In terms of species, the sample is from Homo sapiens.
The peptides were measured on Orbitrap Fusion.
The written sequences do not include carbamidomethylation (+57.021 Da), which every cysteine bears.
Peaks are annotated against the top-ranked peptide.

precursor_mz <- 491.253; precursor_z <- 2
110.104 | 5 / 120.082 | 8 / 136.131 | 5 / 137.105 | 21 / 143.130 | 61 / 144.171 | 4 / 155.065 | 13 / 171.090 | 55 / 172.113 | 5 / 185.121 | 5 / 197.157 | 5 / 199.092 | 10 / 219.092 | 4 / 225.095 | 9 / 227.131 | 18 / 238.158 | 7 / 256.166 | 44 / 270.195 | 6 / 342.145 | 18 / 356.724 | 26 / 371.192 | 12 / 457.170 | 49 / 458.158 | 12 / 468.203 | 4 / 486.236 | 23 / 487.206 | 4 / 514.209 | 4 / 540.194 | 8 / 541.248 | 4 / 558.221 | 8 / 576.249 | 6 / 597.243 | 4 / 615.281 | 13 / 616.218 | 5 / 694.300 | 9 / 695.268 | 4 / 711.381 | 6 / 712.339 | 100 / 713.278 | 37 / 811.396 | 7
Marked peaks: y2 (256.17); y3 (371.19); y4 (486.24); y5 (615.28); y6 (712.34); y7 (811.40); y2-H2O (238.16); y4-H2O (468.20); y5-H2O (597.24); y6-H2O (694.30)
Rank 1: GLVPEDDTK[Label:13C(6)15N(2)] (99%)
Calculated mass: 980.4906 Da
Share of listed intensity explained: 34%
Protein: Splicing factor 3A subunit 1 (SF3A1, Q15459)
Location: 534-542
Species: Homo sapiens
Observed mass: 980.491 Da
Residues whose order the peaks leave open: G1-L2, T8-K9